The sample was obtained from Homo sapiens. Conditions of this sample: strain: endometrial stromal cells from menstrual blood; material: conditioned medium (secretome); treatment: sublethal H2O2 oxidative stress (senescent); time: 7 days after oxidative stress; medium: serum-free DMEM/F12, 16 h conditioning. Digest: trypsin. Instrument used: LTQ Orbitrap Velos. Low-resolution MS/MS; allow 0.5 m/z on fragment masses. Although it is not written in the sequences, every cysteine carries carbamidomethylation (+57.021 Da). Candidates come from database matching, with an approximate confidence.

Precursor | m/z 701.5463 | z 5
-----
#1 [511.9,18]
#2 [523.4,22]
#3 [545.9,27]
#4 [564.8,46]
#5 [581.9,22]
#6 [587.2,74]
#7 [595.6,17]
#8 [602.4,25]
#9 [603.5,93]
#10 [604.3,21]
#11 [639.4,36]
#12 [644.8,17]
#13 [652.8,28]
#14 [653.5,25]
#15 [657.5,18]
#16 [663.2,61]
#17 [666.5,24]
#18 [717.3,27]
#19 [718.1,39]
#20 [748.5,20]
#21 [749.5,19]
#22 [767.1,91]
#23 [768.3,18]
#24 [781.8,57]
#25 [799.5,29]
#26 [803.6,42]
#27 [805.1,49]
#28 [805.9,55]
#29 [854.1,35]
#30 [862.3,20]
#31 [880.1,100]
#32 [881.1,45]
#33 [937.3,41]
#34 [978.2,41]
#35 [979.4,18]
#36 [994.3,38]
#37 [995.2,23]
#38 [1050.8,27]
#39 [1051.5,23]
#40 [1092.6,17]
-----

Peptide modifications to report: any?
Yes, it is modified: oxidation on M6 and oxidation on M28.

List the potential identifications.
YLPEVM(ox)GDGLANQINNPEVEVDITKPDM(ox)TIR
Confidence in the match: 99%

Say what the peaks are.
545.9 is y9^2+, 587.2 is y15^3+, 602.4 is b5, 603.5 is y10^2+, 663.2 is y17^3+, 748.5 is y6, 767.1 is y13^2+, 781.8 is y20^3+, 880.1 is y15^2+, 937.3 is y16^2+, 994.3 is y17^2+, 1050.8 is y18^2+

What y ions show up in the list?
y6, y9, y10, y13, y15, y16, y17, y18 and y20.

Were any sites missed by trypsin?
Zero missed sites.

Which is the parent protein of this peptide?
Glypican-1 (GPC1, P35052), residues 424 to 454.

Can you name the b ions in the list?
b5.